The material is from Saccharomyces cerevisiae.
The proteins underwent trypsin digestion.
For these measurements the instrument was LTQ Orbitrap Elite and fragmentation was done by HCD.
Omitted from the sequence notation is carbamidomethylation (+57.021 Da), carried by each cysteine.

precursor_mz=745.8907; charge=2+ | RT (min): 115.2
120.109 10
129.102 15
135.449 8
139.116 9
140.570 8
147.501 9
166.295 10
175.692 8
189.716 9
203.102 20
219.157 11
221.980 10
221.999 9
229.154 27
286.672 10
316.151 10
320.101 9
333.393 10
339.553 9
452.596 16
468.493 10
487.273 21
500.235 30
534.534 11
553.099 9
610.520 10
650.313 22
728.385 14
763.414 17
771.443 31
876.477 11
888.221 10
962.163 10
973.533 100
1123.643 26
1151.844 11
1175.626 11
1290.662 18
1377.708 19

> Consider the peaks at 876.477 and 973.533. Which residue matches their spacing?
The difference is 97.056, which corresponds to proline (P), residue mass 97.053.

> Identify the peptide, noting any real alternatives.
{"ISDTTPLIGDFKPS": "99%"}

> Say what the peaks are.
y2+ 203.10, y6+ 650.31, y8+ 876.48, y9+ 973.53, y9++ 487.27, y11+ 1175.63, y12+ 1290.66, y13+ 1377.71, b3+ 316.15, b7+ 728.39, b5-H2O+ 500.24

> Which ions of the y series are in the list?
y2, y6, y8, y9, y11, y12 and y13.

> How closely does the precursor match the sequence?
m/z calculated: 745.8905. Resulting error: +0.3 ppm.

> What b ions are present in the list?
b3 and b7.